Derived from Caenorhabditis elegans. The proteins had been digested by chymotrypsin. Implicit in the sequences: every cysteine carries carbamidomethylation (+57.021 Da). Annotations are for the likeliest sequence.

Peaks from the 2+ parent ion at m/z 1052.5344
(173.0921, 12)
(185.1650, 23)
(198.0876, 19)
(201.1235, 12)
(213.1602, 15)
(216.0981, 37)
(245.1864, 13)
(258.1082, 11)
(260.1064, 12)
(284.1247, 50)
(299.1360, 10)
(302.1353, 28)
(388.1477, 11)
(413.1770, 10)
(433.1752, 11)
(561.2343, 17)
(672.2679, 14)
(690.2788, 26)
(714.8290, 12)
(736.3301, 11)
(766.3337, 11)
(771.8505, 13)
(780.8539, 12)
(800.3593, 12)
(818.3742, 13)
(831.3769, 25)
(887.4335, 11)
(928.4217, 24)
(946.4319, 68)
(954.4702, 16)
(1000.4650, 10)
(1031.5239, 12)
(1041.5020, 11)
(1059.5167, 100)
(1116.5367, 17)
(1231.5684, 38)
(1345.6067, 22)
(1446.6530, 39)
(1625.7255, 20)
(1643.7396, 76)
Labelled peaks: 245.19 y2+; 173.09 b2+; 302.14 b3+; 433.18 b4+; 561.23 b5+; 690.28 b6+; 818.37 b7+; 946.43 b8+; 1059.52 b9+; 1116.54 b10+; 1231.57 b11+; 1345.61 b12+; 1446.65 b13+; 780.85 b14++; 831.38 b15++; 284.12 b3-H2O+; 672.27 b6-H2O+; 800.36 b7-H2O+; 928.42 b8-H2O+; 1041.50 b9-H2O+; 714.83 b13-H2O++; 771.85 b14-H2O++; 1643.74 b15-H2O+; 1031.52 a9+; 185.17 internal VI-CO; 198.09 internal NT-H2O; 201.12 internal TV; 213.16 internal VI; 216.10 internal NT; 258.11 internal QE; 260.11 internal MQ; 388.15 internal GDNT
Hits:
* ATEMQEKQIGDNTNTVVIL - confident
Mods: none | Formula: C88H150N24O33S | Error: +1.2 ppm | Backbone bonds with an ion: 15 of 18 | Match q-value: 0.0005 | Precursor neutral mass: 2103.054 Da | Termini: one end was not made by the enzyme | Order not shown by the fragments: A1-T2